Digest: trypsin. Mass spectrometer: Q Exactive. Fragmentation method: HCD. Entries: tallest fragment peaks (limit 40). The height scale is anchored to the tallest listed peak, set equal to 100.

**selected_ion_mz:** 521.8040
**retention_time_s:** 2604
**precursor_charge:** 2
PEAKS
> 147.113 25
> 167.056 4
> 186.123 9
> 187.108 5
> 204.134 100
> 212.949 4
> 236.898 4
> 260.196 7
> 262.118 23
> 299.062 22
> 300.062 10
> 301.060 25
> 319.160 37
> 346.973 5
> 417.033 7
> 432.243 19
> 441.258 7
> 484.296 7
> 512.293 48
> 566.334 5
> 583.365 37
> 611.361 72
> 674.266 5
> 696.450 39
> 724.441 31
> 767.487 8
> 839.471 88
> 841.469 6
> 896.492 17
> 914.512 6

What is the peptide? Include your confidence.
#1 RGAGVAVLDGK, confident

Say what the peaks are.
y1 at 147.113; y2 at 204.134; y3 at 319.160; y4 at 432.243; b5 at 441.258; b6 at 512.293; b7 at 611.361; b8 at 724.441; b9 at 839.471; b10 at 896.492; y2-H2O at 186.123; y2-NH3 at 187.108; a6 at 484.296; a7 at 583.365; a8 at 696.450